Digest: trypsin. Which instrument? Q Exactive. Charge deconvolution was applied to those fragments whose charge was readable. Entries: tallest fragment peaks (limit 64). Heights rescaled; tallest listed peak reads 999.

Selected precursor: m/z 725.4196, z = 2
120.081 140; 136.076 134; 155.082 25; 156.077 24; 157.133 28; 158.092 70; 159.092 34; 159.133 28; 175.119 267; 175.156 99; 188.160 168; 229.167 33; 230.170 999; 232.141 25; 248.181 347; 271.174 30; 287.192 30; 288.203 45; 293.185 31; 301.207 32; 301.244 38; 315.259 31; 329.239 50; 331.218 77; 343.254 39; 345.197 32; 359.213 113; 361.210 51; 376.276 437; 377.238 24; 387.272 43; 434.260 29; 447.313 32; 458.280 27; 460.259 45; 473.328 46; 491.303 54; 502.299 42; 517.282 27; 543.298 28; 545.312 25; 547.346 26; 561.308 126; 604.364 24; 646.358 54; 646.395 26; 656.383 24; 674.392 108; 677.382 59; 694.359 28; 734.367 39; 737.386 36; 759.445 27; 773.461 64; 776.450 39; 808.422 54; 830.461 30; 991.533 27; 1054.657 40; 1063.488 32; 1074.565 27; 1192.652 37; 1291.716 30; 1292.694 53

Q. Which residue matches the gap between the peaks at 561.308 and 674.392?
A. The step is 113.084; leucine or isoleucine (L/I) has residue mass 113.084 and matches it.

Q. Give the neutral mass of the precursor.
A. Mass (neutral) 1448.825 Da, computed as (m/z − 1.00728) × 2.

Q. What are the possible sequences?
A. {"[+229.1629]-ETTIVWDK[+229.1629]": "99%"}

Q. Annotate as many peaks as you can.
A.
| m/z | ion |
|---|---|
| 376.28 | y1+ |
| 491.30 | y2+ |
| 677.38 | y3+ |
| 776.45 | y4+ |
| 359.21 | b1+ |
| 460.26 | b2+ |
| 561.31 | b3+ |
| 674.39 | b4+ |
| 773.46 | b5+ |
| 1074.57 | b7+ |
| 543.30 | b3-H2O+ |
| 656.38 | b4-H2O+ |
| 331.22 | a1+ |
| 646.40 | a4+ |
| 159.09 | W immonium |
| 230.17 | cleaved tag |

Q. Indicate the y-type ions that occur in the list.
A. y1, y2, y3 and y4.

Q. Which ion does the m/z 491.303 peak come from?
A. Assignment for m/z 491.303: y2+, i.e. the last 2 residues (DK), charge 1+.

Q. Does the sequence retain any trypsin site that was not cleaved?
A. None.